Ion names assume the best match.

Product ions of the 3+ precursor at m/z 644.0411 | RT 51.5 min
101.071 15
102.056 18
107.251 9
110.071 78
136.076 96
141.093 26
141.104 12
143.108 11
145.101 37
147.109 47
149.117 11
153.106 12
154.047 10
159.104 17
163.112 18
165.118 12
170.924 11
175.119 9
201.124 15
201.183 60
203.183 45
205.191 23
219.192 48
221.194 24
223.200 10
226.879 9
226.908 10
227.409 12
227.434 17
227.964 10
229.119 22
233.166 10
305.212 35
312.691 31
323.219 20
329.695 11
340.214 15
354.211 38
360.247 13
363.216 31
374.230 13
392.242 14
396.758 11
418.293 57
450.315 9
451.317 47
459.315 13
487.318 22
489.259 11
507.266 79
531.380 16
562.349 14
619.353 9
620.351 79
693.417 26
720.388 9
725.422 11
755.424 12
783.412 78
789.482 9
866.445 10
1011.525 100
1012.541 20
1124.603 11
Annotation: 451.32 -> y(1), 693.42 -> y(3), 392.24 -> b(1), 507.27 -> b(2), 620.35 -> b(3), 783.41 -> b(4), 1011.53 -> b(6), 1124.60 -> b(7), 562.35 -> y(2)-17, 789.48 -> y(4)-17, 489.26 -> b(2)-18, 101.07 -> Q immonium, 136.08 -> Y immonium, 305.21 -> cleaved tag
Top candidate: (+304.21)-SDLYLDLINQK(+304.21) (confidence 0.99)
Modifications: an iTRAQ 8-plex tag on the N-terminus and an iTRAQ 8-plex tag on K11
Explained intensity: 38%
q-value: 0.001
Observed mass: 1929.101 Da

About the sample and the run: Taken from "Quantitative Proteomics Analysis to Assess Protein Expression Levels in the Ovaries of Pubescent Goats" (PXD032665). Origin (species): Capra hircus. Experimental condition: strain: Anhui white goat; material: ovary; itraq mix: prepubertal and pubertal ovaries. The protease here was trypsin. The instrument was Q Exactive HF.